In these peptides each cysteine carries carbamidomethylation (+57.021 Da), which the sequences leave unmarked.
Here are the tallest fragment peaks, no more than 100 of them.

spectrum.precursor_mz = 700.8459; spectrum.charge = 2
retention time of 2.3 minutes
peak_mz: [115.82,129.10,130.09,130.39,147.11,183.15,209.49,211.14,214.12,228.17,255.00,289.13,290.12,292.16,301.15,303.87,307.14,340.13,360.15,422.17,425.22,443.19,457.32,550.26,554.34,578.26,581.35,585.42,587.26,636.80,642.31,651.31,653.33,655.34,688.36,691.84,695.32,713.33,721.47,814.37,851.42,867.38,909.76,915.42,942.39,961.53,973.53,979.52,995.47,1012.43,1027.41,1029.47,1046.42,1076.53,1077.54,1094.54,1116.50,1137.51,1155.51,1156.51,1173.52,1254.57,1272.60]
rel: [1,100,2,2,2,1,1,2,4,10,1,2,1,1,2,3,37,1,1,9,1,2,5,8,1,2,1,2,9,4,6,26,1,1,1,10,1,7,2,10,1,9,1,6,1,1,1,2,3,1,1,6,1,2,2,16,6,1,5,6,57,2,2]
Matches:
1. VKGSNTTYKDCK | secure
PTMs: only the fixed ones
Molecular formula: C58H97N17O21S
Precursor error: +0.5 ppm
Backbone bonds with an ion: 11 of 11
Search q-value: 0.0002
From protein: Mth938 domain-containing protein (AAMDC, Q9H7C9)
Measured neutral mass: 1399.677 Da
Order not shown by the fragments: none
Peak identities: 147.11 -> y1, 307.14 -> y2, 422.17 -> y3, 550.26 -> y4, 713.33 -> y5, 814.37 -> y6, 915.42 -> y7, 1029.47 -> y8, 1116.50 -> y9, 1173.52 -> y10, 587.26 -> y10^2, 651.31 -> y11^2, 228.17 -> b2, 688.36 -> b7, 851.42 -> b8, 979.52 -> b9, 1094.54 -> b10, 1254.57 -> b11, 129.10 -> y1-H2O, 130.09 -> y1-NH3, 289.13 -> y2-H2O, 290.12 -> y2-NH3, 695.32 -> y5-H2O, 1012.43 -> y8-NH3, 1155.51 -> y10-H2O, 578.26 -> y10-H2O^2, 642.31 -> y11-H2O^2, 211.14 -> b2-NH3, 1076.53 -> b10-H2O, 691.84 -> precursor-H2O^2, 292.16 -> int. YK, 360.15 -> int. GSNT, 1077.54 -> b10-H2O 13C, 1156.51 -> y10-H2O 13C

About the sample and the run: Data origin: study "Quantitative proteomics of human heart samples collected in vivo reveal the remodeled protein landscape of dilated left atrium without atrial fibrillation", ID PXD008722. The sample material stems from Homo sapiens. Sample details: material: right atrium biopsy; clinical group: mitral valve regurgitation; fraction: 9. Cleavage enzyme: trypsin. How were the spectra acquired? On Q Exactive, using HCD.